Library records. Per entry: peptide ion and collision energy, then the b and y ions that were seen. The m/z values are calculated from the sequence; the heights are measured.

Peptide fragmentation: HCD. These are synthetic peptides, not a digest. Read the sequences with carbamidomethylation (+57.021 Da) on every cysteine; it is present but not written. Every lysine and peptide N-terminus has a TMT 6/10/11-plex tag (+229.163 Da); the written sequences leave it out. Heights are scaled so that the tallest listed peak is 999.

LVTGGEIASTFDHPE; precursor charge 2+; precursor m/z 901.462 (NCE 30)
148.060 | 10 = y1
245.113 | 919 = y2
343.254 | 380 = b1
382.172 | 400 = y3
442.323 | 360 = b2
497.199 | 110 = y4
543.370 | 150 = b3
600.392 | 60 = b4
644.267 | 60 = y5
657.413 | 50 = b5
745.315 | 50 = y6
779.409 | 999 = b13^2+
786.456 | 350 = b6
827.936 | 80 = b14^2+
832.347 | 60 = y7
899.540 | 280 = b7
903.384 | 50 = y8
970.577 | 280 = b8
1016.468 | 40 = y9
1057.609 | 130 = b9
1158.657 | 70 = b10
1202.532 | 10 = y11
1259.554 | 30 = y12
1305.725 | 40 = b11
1360.602 | 50 = y13
1420.752 | 380 = b12
1459.670 | 40 = y14
1557.811 | 30 = b13

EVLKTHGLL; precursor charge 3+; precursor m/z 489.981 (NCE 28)
132.102 | 77 = y1
245.186 | 115 = y2
302.207 | 38 = y3
439.266 | 115 = y4
458.281 | 38 = b2
464.815 | 500 = b4^2+
515.339 | 999 = b5^2+
540.314 | 38 = y5
583.869 | 807 = b6^2+
612.379 | 576 = b7^2+
668.921 | 77 = b8^2+

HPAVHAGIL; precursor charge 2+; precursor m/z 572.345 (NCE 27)
245.186 | 30 = y2
367.229 | 150 = b1
373.245 | 40 = y4
386.227 | 490 = b5^2+
421.745 | 390 = b6^2+
450.256 | 999 = b7^2+
506.798 | 849 = b8^2+
510.303 | 110 = y5
535.319 | 70 = b3
609.372 | 30 = y6
634.387 | 270 = b4
771.446 | 110 = b5
777.462 | 80 = y8